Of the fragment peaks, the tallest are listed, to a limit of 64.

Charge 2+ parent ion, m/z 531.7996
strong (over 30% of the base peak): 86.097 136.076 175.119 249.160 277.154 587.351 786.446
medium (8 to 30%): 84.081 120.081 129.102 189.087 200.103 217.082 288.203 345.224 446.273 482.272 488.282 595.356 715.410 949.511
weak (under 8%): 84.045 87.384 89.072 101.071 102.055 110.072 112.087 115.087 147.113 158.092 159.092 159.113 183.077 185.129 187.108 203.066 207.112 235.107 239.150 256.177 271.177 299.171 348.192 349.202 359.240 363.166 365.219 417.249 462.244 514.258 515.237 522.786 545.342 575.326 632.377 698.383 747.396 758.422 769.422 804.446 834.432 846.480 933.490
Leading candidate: LYAQVAELR
Certainty: very high
Chemical formula: C48H79N13O14
Precursor error: -2.2 ppm
Share of listed intensity explained: 73%
Backbone bonds with an ion: 8 of 8
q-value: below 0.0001
From protein: UDP-3-O-acylglucosamine N-acyltransferase (lpxD, A1B1F2)
Protein's organism: Paracoccus denitrificans
Neutral mass: 1061.585 Da
Order taken from the database: none
Explained peaks: 84.045 -> immonium E-18 | 86.097 -> immonium L/I | 101.071 -> immonium Q | 102.055 -> immonium E | 112.087 -> immonium R-17 | 136.076 -> immonium Y | 158.092 -> y1-17 | 175.119 -> y1 | 200.103 -> int. AQ | 207.112 -> int. YA-28 | 235.107 -> int. YA | 249.160 -> a2 | 271.177 -> y2-17 | 277.154 -> b2 | 288.203 -> y2 | 299.171 -> int. AQV | 348.192 -> b3 | 349.202 -> y6-18^2+ | 363.166 -> int. YAQ | 417.249 -> y3 | 488.282 -> y4 | 587.351 -> y5 | 698.383 -> y6-17 | 715.410 -> y6 | 769.422 -> y7-17 | 786.446 -> y7 | 949.511 -> y8

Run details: The sample derives from Paracoccus denitrificans SD1. Conditions of this sample: material: cells. Enzymatic digestion was performed using trypsin. Fragmentation: HCD; instrument: Orbitrap Exploris 480.